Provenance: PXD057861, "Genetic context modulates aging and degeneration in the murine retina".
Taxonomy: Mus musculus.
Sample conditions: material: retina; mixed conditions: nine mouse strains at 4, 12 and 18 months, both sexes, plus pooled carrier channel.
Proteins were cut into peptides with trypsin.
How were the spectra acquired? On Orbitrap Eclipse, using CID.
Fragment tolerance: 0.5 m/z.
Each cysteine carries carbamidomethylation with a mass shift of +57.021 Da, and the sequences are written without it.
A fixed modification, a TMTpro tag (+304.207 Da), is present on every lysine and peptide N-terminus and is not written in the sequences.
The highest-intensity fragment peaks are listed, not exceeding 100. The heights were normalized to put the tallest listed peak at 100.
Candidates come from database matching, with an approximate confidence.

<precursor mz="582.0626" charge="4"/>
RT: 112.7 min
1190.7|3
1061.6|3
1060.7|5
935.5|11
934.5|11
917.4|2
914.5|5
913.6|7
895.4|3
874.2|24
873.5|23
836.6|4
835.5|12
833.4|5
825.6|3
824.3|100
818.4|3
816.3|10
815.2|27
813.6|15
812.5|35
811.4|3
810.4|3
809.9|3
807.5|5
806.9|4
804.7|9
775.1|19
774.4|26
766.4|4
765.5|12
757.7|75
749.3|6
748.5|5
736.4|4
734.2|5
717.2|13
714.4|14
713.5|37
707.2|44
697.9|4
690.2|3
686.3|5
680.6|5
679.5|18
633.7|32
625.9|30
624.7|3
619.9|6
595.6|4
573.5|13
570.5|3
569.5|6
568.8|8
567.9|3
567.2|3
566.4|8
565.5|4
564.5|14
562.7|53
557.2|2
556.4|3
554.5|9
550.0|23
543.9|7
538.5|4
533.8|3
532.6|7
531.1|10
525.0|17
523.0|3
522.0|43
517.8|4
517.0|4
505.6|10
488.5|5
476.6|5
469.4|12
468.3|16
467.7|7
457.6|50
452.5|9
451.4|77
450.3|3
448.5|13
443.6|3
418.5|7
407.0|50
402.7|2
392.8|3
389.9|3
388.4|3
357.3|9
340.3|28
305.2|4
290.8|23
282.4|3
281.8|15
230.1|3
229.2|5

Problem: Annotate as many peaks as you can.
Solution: y1+ = 451.4, y2++ = 290.8, y3+ = 679.5, y3++ = 340.3, y8++ = 633.7, y9++ = 707.2, y10++ = 757.7, b3+ = 566.4, b4+ = 713.5, b5+ = 812.5, b5++ = 407.0, b6+ = 913.6, b6++ = 457.6, b7+ = 1060.7, b7++ = 531.1, b10++ = 717.2, b11++ = 774.4, b12++ = 824.3, b13++ = 873.5, b7-H2O++ = 522.0, b11-H2O++ = 765.5, b12-H2O++ = 815.2, a3+ = 538.5, y1+ iso1 = 452.5, b3+ iso1 = 567.2, y3+ iso1 = 680.6, b4+ iso1 = 714.4, b5+ iso1 = 813.6, b6+ iso1 = 914.5, b7+ iso1 = 1061.6

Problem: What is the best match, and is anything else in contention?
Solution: GFGFVTFENEDVVEK
Certainty: 99%

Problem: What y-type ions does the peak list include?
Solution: y1, y2, y3, y8, y9 and y10.